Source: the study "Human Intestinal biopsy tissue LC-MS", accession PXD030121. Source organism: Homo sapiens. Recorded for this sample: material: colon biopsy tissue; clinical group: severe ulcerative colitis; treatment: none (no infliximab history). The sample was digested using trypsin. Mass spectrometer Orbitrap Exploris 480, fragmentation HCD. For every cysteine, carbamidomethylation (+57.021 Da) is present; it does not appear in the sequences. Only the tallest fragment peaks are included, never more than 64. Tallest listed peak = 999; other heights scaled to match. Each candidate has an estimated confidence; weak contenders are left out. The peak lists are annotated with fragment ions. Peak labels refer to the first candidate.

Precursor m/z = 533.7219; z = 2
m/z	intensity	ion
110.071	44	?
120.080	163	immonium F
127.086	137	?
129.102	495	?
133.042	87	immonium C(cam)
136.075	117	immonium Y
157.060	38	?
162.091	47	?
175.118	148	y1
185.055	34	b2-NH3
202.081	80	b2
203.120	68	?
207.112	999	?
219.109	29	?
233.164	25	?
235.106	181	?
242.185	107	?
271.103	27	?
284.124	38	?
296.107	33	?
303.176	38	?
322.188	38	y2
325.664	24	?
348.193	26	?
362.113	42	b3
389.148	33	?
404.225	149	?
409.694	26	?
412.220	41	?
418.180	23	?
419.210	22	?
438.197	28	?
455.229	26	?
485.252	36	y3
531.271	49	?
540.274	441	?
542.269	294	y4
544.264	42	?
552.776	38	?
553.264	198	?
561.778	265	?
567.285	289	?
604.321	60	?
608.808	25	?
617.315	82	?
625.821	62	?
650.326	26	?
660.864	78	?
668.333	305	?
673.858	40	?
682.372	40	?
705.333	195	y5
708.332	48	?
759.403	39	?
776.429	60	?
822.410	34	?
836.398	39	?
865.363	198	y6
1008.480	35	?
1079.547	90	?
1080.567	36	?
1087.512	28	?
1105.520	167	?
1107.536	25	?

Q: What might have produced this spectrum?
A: {"SNCYGYFR": 0.99}

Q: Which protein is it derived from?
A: Regenerating islet-derived protein 4 (REG4, Q9BYZ8), residues 39 to 46.

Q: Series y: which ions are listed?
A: y1, y2, y3, y4, y5 and y6.

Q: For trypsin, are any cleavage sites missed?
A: None.

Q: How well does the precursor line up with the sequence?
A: Taking 533.7242 as the calculated m/z, the error equals -4.3 ppm.